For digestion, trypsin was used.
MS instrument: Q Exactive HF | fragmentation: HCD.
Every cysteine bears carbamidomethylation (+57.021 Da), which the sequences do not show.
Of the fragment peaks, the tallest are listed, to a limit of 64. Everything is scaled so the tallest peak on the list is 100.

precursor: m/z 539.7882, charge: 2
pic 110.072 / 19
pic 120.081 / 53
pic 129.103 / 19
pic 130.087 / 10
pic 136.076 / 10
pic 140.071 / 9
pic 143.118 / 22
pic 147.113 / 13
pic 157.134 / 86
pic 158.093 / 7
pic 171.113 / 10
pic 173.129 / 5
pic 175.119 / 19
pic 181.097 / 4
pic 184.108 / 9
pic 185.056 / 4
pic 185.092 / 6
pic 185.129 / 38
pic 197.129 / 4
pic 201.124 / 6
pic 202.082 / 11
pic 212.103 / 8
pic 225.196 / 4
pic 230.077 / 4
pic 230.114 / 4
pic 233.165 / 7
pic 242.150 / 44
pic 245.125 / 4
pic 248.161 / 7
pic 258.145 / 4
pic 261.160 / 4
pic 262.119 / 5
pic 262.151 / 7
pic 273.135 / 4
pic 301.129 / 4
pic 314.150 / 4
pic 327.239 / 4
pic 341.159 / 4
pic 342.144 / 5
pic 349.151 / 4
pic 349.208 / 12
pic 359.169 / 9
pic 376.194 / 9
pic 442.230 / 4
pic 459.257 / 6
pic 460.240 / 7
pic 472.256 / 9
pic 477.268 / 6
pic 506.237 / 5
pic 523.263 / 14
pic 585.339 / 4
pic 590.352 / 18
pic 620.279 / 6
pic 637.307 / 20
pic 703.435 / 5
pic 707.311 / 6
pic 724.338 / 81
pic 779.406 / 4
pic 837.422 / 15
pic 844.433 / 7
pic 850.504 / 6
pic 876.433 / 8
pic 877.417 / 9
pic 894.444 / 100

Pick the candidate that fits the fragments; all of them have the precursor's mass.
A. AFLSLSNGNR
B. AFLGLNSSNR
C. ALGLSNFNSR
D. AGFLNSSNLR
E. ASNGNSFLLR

Option: C; peptide: ALGLSNFNSR.

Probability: 99%
Fragment ions:
175.119: y1
262.151: y2
376.194: y3
523.263: y4
637.307: y5
724.338: y6
837.422: y7
894.444: y8
185.129: b2
242.150: b3
158.093: y1-NH3
245.125: y2-NH3
359.169: y3-NH3
506.237: y4-NH3
620.279: y5-NH3
707.311: y6-NH3
876.433: y8-H2O
877.417: y8-NH3
157.134: a2
143.118: int(LG-CO)
171.113: int(LG)
173.129: int(LS-CO)
201.124: int(LS)
202.082: int(SN)
258.145: int(GLS)
262.119: int(NF)
349.151: int(SNF)
120.081: imm(F)